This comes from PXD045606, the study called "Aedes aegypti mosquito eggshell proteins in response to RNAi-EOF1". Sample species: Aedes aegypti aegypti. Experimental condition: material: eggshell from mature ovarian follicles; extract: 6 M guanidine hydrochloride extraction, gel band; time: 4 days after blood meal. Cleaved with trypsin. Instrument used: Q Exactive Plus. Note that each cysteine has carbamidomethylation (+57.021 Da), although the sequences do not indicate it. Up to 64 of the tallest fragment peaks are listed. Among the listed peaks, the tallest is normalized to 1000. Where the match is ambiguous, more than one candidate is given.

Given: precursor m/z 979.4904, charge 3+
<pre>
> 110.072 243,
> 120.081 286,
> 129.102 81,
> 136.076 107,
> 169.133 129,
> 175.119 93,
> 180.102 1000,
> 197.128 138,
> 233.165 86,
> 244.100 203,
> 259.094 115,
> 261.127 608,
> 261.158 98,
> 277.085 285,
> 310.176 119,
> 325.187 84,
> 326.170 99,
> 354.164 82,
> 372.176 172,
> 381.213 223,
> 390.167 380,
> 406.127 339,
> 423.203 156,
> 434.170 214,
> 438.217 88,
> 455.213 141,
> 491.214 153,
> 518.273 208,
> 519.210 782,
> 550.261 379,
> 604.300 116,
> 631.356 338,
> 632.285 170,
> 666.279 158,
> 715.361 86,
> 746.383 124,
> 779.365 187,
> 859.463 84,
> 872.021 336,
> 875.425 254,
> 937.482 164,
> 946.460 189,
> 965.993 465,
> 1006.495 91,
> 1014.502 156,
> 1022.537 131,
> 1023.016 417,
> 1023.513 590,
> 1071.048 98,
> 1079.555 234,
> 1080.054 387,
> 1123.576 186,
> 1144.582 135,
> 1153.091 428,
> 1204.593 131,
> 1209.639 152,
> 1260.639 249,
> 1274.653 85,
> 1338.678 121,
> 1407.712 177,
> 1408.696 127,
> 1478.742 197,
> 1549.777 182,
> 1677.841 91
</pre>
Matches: {"IM[+15.9949]EEIFINGPVQAAFHTYLDLHAYK": "99%"}
Mods: oxidation on M2
Monoisotopic mass: 2935.4579 Da
Precursor mass error: -2.9 ppm
Matched intensity: 73%
Cleavages seen: 21 of 24
Precursor neutral mass: 2935.449 Da
Residues whose order the peaks leave open: I1-M2, P10-V11, Y24-K25
Fragment matches: {"imm. H": 110.072, "imm. F": 120.081, "y1-H2O": 129.102, "imm. Y": 136.076, "b2-CH4SO": 197.128, "internal IF-CO": 233.165, "internal EE": 259.094, "b2": 261.127, "internal IF": 261.158, "internal M[+15.9949]E": 277.085, "y2": 310.176, "internal PVQ": 325.187, "b3-CH4SO": 326.170, "internal EEI-H2O": 354.164, "internal EEI": 372.176, "y3": 381.213, "b3": 390.167, "internal M[+15.9949]EE": 406.127, "b4-CH4SO": 455.213, "a4": 491.214, "y4": 518.273, "b4": 519.210, "y5": 631.356, "b6-CH4SO": 715.361, "y6": 746.383, "b6": 779.365, "y7": 859.463, "y16²⁺": 937.482, "y17²⁺": 965.993, "b8": 1006.495, "y18-NH3²⁺": 1014.502, "y8": 1022.537, "y18²⁺": 1023.016, "y18²⁺ iso1": 1023.513, "y19-NH3²⁺": 1071.048, "y19²⁺": 1079.555, "y19²⁺ iso1": 1080.054, "y9": 1123.576, "y20-NH3²⁺": 1144.582, "y20²⁺": 1153.091, "y21²⁺": 1209.639, "y10": 1260.639, "y23²⁺": 1338.678, "y11": 1407.712, "y12": 1478.742, "y13": 1549.777, "y14": 1677.841}